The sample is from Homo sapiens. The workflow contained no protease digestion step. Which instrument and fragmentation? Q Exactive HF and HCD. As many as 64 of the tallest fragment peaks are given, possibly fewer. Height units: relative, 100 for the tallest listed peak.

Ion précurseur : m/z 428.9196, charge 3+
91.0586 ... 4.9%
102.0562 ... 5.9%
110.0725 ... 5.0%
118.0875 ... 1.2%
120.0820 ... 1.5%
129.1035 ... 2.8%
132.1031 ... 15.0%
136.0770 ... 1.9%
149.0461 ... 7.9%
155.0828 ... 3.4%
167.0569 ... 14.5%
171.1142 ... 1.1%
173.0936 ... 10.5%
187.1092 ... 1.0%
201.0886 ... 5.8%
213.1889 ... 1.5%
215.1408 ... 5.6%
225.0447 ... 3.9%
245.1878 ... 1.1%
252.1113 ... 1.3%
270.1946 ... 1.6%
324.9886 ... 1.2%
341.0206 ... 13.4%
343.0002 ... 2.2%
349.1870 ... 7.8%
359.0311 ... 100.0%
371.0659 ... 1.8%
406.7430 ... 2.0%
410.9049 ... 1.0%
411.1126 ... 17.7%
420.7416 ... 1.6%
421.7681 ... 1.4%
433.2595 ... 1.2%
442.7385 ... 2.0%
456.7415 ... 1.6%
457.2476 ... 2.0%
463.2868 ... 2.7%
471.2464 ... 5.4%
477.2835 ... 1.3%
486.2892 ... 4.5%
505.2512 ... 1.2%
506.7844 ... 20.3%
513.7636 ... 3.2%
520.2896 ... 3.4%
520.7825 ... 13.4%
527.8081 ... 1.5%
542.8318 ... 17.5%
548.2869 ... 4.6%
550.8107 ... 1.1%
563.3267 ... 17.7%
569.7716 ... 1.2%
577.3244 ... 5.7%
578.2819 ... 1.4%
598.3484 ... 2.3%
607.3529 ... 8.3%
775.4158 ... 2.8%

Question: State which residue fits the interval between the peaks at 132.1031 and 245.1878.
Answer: A difference of 113.0847 is observed; it matches leucine or isoleucine (L/I), residue mass 113.0841.

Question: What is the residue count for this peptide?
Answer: It contains 11 residues.

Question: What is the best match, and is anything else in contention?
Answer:
1. AEIERERGVIL - 99%

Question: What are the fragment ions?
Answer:
y_1: 132.1031
y_2: 245.1878
y_7²⁺: 421.7681
y_8²⁺: 486.2892
y_9²⁺: 542.8318
y_10²⁺: 607.3529
b_2: 201.0886
b_7²⁺: 442.7385
b_8²⁺: 471.2464
b_9²⁺: 520.7825
b_10²⁺: 577.3244
y_8-H2O²⁺: 477.2835
y_10-H2O²⁺: 598.3484
a_2: 173.0936
E immonium: 102.0562

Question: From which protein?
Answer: Mitochondrial-processing peptidase subunit beta (PMPCB, O75439), residues 169 to 179.

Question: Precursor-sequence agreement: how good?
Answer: The computed m/z is 428.9139; the error is therefore +13.4 ppm.

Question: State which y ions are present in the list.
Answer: y1, y2, y7, y8, y9 and y10.